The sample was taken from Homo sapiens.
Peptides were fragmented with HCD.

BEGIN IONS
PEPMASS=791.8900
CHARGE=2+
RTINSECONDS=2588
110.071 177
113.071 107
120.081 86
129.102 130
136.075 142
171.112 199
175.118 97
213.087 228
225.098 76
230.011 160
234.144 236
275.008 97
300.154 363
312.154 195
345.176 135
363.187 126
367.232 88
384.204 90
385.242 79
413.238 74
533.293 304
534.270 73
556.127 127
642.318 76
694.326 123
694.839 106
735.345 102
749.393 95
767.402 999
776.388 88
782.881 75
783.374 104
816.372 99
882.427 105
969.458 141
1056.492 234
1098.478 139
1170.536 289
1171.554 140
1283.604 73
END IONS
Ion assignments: y(2) = 234.14 | y(3) = 363.19 | y(5) = 533.29 | y(7) = 767.40 | y(7) 2+ = 384.20 | y(8) = 882.43 | y(9) = 969.46 | y(10) = 1056.49 | y(11) = 1170.54 | y(12) 2+ = 642.32 | y(14) 2+ = 735.35 | b(2) = 171.11 | b(3) = 300.15 | b(4) = 413.24 | b(8) = 816.37 | y(1)-H2O = 129.10 | y(3)-H2O = 345.18 | y(7)-H2O = 749.39 | a(4) = 385.24 | precursor-H2O 2+ = 782.88 | precursor-NH3 2+ = 783.37 | int DP = 213.09 | imm(H) = 110.07
Top candidate: LGELNSSDPHGIESK
Match probability: 99%
Modifications: none; Formula: C66H107N19O26; Monoisotopic mass: 1581.7635 Da; Taxon: Homo sapiens